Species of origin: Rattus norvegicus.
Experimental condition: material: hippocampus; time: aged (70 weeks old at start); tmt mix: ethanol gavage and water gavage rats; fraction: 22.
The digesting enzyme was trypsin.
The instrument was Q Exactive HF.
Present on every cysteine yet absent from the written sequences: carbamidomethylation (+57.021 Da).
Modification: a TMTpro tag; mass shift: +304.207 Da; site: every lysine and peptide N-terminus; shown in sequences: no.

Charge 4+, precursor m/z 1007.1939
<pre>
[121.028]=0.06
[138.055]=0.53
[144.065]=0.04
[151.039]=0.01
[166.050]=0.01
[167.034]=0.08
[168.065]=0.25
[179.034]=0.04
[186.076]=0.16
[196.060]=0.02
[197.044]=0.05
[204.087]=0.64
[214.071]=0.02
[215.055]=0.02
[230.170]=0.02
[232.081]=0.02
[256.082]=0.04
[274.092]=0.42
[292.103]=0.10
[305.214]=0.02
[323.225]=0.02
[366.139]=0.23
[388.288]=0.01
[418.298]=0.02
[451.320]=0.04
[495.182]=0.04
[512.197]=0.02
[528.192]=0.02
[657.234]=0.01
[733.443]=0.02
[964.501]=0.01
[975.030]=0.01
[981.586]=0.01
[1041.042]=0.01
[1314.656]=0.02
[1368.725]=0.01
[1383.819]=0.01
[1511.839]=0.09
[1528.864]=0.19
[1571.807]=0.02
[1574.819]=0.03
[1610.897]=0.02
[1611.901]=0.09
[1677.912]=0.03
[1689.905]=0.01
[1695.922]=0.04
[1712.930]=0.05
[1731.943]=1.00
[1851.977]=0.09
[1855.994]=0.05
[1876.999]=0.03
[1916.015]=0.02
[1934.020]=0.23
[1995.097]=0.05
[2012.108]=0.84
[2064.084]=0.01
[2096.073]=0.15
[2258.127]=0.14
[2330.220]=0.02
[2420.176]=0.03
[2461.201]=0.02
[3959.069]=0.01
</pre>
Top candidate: LSVECANK with an N-glycan of about 2497 Da, composition not settled [high, 90%]
Measured neutral mass: 4024.746 Da
Fragment matches:
y1 451.320
b1 418.298
b4 733.443
b6 964.501
ox HexNAc fragment 138.055
ox HexNAc fragment 144.065
ox HexNAc-2H2O 168.065
ox HexNAc-H2O 186.076
ox HexNAc 204.087
ox HexHexNAc 366.139
ox HexHexNAcFuc 512.197
ox Hex2HexNAc 528.192
Y2+Fuc 2+ 1041.042
Y0 1528.864
Y1 1731.943
intact tag 305.214